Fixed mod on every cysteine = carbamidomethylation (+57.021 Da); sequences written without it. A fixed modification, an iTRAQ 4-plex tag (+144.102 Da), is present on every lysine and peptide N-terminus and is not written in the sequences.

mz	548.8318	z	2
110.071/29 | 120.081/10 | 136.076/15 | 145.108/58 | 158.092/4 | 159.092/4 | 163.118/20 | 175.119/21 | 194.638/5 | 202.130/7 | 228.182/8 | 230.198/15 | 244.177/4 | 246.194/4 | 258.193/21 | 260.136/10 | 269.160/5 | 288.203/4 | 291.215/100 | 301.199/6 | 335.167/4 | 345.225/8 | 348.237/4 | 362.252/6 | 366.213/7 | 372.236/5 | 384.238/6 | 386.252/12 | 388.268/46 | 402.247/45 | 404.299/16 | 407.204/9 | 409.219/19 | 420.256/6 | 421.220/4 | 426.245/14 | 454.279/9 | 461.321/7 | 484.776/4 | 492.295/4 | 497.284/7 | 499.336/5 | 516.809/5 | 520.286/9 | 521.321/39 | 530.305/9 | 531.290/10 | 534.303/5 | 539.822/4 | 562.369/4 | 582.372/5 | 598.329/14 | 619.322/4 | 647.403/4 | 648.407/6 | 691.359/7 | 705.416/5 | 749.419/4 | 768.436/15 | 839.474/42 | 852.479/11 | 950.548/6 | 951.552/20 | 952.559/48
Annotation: y(1) +K 291.215 | y(2) +Y 454.279 | y(6) 839.474 | b(1) +I 258.193 | b(2) +S 345.225 | b(4) +AN 530.305 | a(1) 230.198 | a(3) 388.268 | imm. Y 136.076 | cleaved tag 145.108
Candidate: ISANLYK (very likely, 95%)
Modifications: only the fixed ones | Theoretical neutral mass: 1095.6532 Da | Precursor error: -3.8 ppm | Intensity explained: 37% | Protein match: Cullin-4B (Cul4b, A2A432) | Location: 309-315 | Neutral mass: 1095.649 Da

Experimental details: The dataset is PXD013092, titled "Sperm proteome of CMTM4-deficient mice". The sample derives from Mus musculus. Conditions of this sample: material: sperm; itraq mix: Cmtm4 knockout and wild type. For digestion, trypsin was used. Instrument = Q Exactive.